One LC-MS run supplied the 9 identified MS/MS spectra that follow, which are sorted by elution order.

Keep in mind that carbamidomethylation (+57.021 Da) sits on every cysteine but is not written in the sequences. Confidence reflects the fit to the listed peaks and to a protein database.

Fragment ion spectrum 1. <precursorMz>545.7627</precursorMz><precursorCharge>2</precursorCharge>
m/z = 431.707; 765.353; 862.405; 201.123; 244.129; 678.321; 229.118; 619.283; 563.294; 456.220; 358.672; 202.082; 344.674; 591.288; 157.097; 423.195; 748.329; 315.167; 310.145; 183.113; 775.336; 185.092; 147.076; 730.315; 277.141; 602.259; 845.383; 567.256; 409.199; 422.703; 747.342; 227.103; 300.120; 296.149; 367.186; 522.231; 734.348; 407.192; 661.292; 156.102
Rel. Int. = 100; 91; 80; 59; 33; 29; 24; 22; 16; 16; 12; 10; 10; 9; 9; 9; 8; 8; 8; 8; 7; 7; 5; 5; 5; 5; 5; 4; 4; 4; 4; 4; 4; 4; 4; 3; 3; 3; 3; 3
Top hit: VEPSDRYPQ - secure
Elemental formula: C47H71N13O17
Bond coverage: 7 of 8
Annotation: [(147.076, "y1"), (157.097, "int(PS-28)"), (185.092, "int(PS)"), (201.123, "a2"), (227.103, "y2-17"), (229.118, "b2"), (244.129, "y2"), (300.120, "int(PSD)"), (407.192, "y3"), (422.703, "y7-18^2+"), (423.195, "y7-17^2+"), (431.707, "y7^2+"), (456.220, "int(PSDR)"), (522.231, "int(SDRY)"), (563.294, "y4"), (619.283, "int(PSDRY)"), (661.292, "y5-17"), (678.321, "y5"), (747.342, "y6-18"), (748.329, "y6-17"), (765.353, "y6"), (845.383, "y7-17"), (862.405, "y7")]

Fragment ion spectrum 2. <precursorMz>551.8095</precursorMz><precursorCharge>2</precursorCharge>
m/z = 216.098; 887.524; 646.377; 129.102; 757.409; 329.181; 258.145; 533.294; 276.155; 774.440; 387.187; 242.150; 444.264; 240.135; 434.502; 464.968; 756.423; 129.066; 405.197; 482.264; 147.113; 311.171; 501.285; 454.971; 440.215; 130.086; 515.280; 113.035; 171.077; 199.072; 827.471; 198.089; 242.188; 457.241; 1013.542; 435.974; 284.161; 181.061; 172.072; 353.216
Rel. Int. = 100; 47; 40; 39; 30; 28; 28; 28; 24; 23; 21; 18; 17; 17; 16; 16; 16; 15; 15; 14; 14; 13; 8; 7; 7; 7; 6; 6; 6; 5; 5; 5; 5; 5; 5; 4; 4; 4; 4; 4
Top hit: TNLQIKEEK - secure
Elemental formula: C47H83N13O17
Bond coverage: 8 of 8
Annotation: [(129.102, "y1-18"), (130.086, "y1-17"), (147.113, "y1"), (198.089, "b2-18"), (199.072, "b2-17"), (216.098, "b2"), (242.150, "int(LQ)"), (242.188, "int(IK)"), (258.145, "y2-18"), (276.155, "y2"), (311.171, "b3-18"), (329.181, "b3"), (387.187, "y3-18"), (405.197, "y3"), (440.215, "b4-17"), (444.264, "y7^2+"), (457.241, "b4"), (501.285, "y8^2+"), (515.280, "y4-18"), (533.294, "y4"), (646.377, "y5"), (756.423, "y6-18"), (757.409, "y6-17"), (774.440, "y6"), (887.524, "y7")]

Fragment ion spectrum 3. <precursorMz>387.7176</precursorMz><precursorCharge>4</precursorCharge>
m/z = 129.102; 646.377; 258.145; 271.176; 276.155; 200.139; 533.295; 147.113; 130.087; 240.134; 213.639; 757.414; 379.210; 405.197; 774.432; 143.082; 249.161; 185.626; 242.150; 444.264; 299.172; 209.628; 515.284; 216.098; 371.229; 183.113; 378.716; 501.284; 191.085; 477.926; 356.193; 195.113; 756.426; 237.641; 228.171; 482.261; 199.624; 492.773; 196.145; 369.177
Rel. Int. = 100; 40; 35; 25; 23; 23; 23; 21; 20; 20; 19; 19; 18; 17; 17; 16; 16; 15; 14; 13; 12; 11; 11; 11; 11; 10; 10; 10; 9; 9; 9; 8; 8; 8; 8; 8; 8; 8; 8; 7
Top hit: VKSMTNLQIKEEK - secure
Elemental formula: C66H118N18O22S
Bond coverage: 8 of 12
Annotation: [(129.102, "y1-18"), (130.087, "y1-17"), (147.113, "y1"), (216.098, "int(TN)"), (228.171, "b2"), (242.150, "int(LQ)"), (258.145, "y2-18"), (276.155, "y2"), (356.193, "int(NLQ)"), (371.229, "int(IKE)"), (378.716, "y6-18^2+"), (379.210, "y6-17^2+"), (405.197, "y3"), (444.264, "y7^2+"), (492.773, "y8-17^2+"), (501.284, "y8^2+"), (515.284, "y4-18"), (533.295, "y4"), (646.377, "y5"), (756.426, "y6-18"), (757.414, "y6-17"), (774.432, "prec^2+")]

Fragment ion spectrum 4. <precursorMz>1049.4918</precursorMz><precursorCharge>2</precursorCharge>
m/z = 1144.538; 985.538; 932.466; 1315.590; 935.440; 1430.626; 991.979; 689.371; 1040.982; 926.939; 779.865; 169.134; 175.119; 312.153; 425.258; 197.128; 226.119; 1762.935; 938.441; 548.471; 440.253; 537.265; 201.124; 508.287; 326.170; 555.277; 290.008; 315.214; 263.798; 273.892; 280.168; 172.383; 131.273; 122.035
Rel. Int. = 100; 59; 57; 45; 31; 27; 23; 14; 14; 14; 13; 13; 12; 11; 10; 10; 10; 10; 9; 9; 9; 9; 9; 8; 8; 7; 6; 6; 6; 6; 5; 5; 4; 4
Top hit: DLPVDKDGNPDNETYLHR - secure
Elemental formula: C89H136N26O33
Bond coverage: 11 of 17
Annotation: [(169.134, "int(PV-28)"), (175.119, "y1"), (197.128, "int(PV)"), (201.124, "a2"), (312.153, "int(PVD)"), (326.170, "b3"), (425.258, "y3"), (555.277, "int(PVDKD)"), (689.371, "y5"), (779.865, "y13^2+"), (932.466, "y7"), (935.440, "y16^2+"), (991.979, "y17^2+"), (1040.982, "prec-17^2+"), (1144.538, "y9"), (1315.590, "y11"), (1430.626, "y12")]

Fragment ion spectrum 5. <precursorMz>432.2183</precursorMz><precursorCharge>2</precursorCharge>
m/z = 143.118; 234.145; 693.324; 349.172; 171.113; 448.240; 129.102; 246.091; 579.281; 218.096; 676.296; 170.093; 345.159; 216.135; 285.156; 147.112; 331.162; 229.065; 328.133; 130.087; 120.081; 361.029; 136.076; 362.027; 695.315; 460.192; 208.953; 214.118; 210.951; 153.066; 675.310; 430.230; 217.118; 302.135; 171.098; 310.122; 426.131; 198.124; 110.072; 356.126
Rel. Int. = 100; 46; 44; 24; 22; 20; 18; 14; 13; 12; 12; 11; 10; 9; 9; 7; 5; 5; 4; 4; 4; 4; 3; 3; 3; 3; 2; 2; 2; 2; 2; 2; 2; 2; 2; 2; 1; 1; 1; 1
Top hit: AVNMVDSK - secure
Elemental formula: C35H62N10O13S
Bond coverage: 6 of 7
Annotation: [(129.102, "y1-18"), (130.087, "y1-17"), (143.118, "a2"), (147.112, "y1"), (171.113, "b2"), (214.118, "int(VN)"), (216.135, "y2-18"), (217.118, "y2-17"), (218.096, "int(NM-28)"), (234.145, "y2"), (246.091, "int(NM)"), (285.156, "b3"), (302.135, "int(VDS)"), (331.162, "y3-18"), (345.159, "int(VNM)"), (349.172, "y3"), (430.230, "y4-18"), (448.240, "y4"), (579.281, "y5"), (675.310, "y6-18"), (676.296, "y6-17"), (693.324, "y6")]

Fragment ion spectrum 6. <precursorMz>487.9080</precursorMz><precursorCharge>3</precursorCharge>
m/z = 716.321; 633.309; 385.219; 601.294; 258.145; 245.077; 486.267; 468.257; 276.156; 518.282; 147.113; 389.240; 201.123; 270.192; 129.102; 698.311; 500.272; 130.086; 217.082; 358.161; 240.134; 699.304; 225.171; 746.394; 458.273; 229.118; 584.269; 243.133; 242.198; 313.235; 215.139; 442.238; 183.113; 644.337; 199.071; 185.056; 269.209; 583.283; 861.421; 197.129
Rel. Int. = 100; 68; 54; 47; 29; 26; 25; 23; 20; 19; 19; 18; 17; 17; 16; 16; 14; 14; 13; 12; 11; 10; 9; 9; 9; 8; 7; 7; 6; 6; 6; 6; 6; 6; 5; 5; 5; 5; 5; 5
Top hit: RLDTDDLDEIEK - secure
Elemental formula: C60H100N16O26
Bond coverage: 10 of 11
Annotation: [(129.102, "y1-18"), (130.086, "y1-17"), (147.113, "y1"), (199.071, "int(DT-18)"), (201.123, "int(LD-28)"), (215.139, "int(EI-28)"), (217.082, "int(DT)"), (229.118, "int(LD)"), (242.198, "a2"), (243.133, "int(EI)"), (245.077, "int(DE)"), (258.145, "y2-18"), (270.192, "b2"), (276.156, "y2"), (358.161, "int(LDE)"), (385.219, "b3"), (389.240, "y3"), (458.273, "a4"), (468.257, "b4-18"), (486.267, "b4"), (500.272, "y4-18"), (518.282, "y4"), (583.283, "b5-18"), (584.269, "b5-17"), (601.294, "b5"), (633.309, "y5"), (698.311, "b6-18"), (716.321, "b6"), (746.394, "y6"), (861.421, "y7")]

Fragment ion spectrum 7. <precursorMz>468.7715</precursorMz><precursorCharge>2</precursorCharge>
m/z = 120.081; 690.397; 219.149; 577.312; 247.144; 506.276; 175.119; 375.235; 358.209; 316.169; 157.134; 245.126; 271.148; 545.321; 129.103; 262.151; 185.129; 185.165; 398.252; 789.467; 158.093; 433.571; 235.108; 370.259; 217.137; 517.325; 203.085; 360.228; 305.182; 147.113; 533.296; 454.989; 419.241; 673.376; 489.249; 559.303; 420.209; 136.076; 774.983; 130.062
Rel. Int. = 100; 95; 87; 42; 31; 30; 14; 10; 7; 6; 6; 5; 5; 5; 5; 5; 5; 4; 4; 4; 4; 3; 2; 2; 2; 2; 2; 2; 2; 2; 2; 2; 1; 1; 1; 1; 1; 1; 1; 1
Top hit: FVLAMLSR - secure
Elemental formula: C43H73N11O10S
Bond coverage: 7 of 7
Annotation: [(120.081, "immonium F"), (157.134, "int(LA-28)"), (158.093, "y1-17"), (175.119, "y1"), (185.129, "int(LA)"), (203.085, "int(AM)"), (219.149, "a2"), (245.126, "y2-17"), (247.144, "b2"), (262.151, "y2"), (316.169, "int(LAM)"), (358.209, "y3-17"), (360.228, "b3"), (375.235, "y3"), (489.249, "y4-17"), (506.276, "y4"), (559.303, "y5-18"), (577.312, "y5"), (673.376, "y6-17"), (690.397, "y6"), (789.467, "y7")]

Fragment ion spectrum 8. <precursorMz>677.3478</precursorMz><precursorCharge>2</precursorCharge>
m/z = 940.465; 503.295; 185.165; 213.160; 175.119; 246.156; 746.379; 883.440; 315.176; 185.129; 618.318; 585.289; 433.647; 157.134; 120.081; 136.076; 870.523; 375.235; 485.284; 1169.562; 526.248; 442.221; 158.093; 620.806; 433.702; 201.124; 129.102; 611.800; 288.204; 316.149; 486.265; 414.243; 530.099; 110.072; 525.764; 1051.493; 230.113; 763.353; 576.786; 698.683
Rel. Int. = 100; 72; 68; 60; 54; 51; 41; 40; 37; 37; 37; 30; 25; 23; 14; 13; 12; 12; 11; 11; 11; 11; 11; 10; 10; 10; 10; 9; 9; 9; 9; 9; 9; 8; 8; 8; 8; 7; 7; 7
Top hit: IATQGHQDQSIR - secure
Elemental formula: C55H92N20O20
Bond coverage: 10 of 11
Annotation: [(110.072, "immonium H"), (157.134, "a2"), (158.093, "y1-17"), (175.119, "y1"), (185.129, "b2"), (201.124, "int(SI)"), (230.113, "int(TQ)"), (288.204, "y2"), (375.235, "y3"), (442.221, "y7^2+"), (485.284, "y4-18"), (486.265, "y4-17"), (503.295, "y4"), (525.764, "y9-18^2+"), (526.248, "y9-17^2+"), (585.289, "y10^2+"), (611.800, "y11-18^2+"), (618.318, "y5"), (620.806, "y11^2+"), (746.379, "y6"), (883.440, "y7"), (940.465, "y8"), (1051.493, "y9-17"), (1169.562, "y10")]

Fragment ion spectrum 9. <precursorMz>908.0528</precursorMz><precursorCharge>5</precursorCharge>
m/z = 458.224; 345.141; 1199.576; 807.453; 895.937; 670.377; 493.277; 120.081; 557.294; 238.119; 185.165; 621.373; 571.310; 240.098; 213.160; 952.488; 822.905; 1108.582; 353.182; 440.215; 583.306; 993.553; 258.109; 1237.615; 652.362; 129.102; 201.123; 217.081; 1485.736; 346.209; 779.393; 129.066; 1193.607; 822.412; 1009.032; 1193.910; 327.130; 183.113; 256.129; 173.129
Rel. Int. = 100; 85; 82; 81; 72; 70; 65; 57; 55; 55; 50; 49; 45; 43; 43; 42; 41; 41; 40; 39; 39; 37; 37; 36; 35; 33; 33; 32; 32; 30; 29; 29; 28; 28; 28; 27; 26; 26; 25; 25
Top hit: (+42.01)-QGHQDQSIRIQRMLPRNCQMLLFSATFEDSVWKFAQK - probable
Elemental formula: C199H311N59O57S3
Bond coverage: 12 of 36
Annotation: [(120.081, "immonium F"), (129.102, "y1-18"), (346.209, "y3"), (493.277, "y4"), (621.373, "y5"), (807.453, "y6"), (822.412, "y14^2+"), (895.937, "y15^2+"), (952.488, "y16^2+"), (993.553, "y8"), (1009.032, "y17^2+"), (1108.582, "y9"), (1237.615, "y10"), (1485.736, "y12")]

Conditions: The sample material stems from Homo sapiens. Frag. method: HCD.